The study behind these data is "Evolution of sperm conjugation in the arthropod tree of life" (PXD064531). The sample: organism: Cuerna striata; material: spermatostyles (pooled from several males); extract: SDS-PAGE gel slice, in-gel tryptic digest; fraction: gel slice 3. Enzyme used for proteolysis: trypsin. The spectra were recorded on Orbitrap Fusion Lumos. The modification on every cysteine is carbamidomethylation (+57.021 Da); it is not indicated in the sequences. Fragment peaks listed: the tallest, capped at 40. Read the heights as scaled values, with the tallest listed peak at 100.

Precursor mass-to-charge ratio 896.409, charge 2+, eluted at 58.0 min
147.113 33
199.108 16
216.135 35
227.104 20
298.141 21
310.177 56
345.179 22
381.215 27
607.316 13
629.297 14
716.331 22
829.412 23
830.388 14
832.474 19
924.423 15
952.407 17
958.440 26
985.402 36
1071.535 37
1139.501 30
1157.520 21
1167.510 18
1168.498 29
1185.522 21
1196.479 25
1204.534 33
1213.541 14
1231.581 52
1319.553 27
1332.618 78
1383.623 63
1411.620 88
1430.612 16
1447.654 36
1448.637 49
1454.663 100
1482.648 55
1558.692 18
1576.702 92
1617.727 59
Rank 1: SKEDTCIELSPEAYK, carrying a sodium ion in place of a proton (+21.982 Da) at an undetermined site
Match confidence: good
Neutral mass: 1790.803 Da
Fragment ions: 1454.66 = a13 | 1576.70 = y13 | 1411.62 = b12 | 1332.62 = y11 | 1383.62 = a12 | 310.18 = y2 | 1482.65 = b13 | 1231.58 = y10 | 1071.54 = y9 | 1447.65 = y12 | 985.40 = b8 | 216.14 = b2 | 147.11 = y1 | 1168.50 = b10-NH3 | 381.22 = y3 | 958.44 = y8 | 345.18 = b3 | 1157.52 = a10 | 298.14 = internal PEA | 1185.52 = b10 | 227.10 = internal PE | 1558.69 = y13-H2O | 1167.51 = b10-H2O | 199.11 = b2-NH3 | 1430.61 = y12-NH3 | 1213.54 = y10-H2O | 607.32 = y5